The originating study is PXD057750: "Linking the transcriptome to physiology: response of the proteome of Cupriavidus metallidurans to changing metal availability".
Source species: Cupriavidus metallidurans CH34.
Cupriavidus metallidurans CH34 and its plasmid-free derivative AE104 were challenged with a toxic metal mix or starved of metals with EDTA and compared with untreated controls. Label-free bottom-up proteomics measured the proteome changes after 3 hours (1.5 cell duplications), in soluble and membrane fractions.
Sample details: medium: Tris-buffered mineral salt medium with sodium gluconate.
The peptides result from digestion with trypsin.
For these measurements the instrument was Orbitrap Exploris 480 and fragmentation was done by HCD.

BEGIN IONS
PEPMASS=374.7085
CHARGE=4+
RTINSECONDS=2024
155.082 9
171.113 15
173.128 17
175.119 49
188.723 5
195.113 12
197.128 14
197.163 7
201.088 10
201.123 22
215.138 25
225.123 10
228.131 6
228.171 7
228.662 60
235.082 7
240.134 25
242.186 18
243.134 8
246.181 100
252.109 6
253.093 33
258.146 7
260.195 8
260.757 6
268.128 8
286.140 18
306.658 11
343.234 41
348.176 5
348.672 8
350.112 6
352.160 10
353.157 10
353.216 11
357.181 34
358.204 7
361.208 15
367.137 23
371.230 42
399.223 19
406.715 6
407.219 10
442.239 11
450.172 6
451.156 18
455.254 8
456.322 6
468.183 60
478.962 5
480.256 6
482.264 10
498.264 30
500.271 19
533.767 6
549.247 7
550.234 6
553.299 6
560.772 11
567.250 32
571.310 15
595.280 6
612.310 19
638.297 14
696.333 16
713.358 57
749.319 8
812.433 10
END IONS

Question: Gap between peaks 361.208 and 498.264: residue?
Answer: It works out to 137.056, which fits histidine (H) (residue mass 137.059).

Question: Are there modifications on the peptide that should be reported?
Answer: No.

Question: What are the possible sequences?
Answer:
  IKEIEAVTNHDVK (near certain)

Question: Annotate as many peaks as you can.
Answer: y2+ = 246.181, int. TNHD = 468.183, y6+ = 713.358, b3+ = 371.230, a3+ = 343.234, y6++ = 357.181, y4+ = 498.264, int. NHD = 367.137, y5+ = 612.310, int. KEIE = 500.271, b2+ = 242.186, y6-NH3+ = 696.333, y3+ = 361.208, y5++ = 306.658, y8++ = 442.239, b3-H2O+ = 353.216, int. TNH = 353.157, int. HDV = 352.160, y7+ = 812.433, y6-NH3++ = 348.672, y2-H2O+ = 228.171, y5-NH3+ = 595.280, y4-H2O+ = 480.256, y7++ = 406.715, y6-H2O++ = 348.176

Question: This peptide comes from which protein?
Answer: Adenylosuccinate lyase (purB, Q1LJ47), residues 84 to 96.

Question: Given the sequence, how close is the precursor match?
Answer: The theoretical value, m/z 374.7083, yields a relative error of +0.5 ppm.